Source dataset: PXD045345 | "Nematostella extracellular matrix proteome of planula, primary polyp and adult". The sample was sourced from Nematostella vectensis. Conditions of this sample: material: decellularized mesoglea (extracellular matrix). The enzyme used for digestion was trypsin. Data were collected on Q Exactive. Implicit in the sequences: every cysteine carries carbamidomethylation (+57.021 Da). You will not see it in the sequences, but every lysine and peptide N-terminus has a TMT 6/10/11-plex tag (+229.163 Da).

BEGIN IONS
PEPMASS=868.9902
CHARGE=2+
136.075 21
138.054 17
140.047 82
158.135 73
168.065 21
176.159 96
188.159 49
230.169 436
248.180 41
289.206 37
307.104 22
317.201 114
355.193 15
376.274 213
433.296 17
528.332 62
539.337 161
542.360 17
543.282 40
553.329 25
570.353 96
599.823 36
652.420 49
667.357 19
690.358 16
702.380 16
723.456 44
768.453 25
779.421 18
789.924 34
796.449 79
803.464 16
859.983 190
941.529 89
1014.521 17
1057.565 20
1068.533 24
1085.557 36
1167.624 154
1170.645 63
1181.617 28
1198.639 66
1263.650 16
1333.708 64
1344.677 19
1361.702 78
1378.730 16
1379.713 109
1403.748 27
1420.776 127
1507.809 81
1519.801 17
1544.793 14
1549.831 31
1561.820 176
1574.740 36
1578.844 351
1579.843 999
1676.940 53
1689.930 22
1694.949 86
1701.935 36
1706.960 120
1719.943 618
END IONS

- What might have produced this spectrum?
  SPRPESMAIYK
Confidence: 0.99

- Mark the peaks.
  230.169  whole tag
376.274  y1
859.983  prec-18^2
539.337  y2
1167.624  y8
1420.776  y10
317.201  b1
570.353  b3
941.529  y6
796.449  b5
1361.702  b10
1198.639  b9
1333.708  a10
1170.645  a9
652.420  y3
723.456  y4
543.282  b8^2
289.206  a1
1085.557  b8
599.823  b9^2
1181.617  b9-17
1403.748  y10-17
768.453  a5
553.329  b3-17
1068.533  b8-17
136.075  Y immonium
1057.565  a8
1344.677  b10-17
779.421  b5-17
542.360  a3
1014.521  b7
702.380  y10-17^2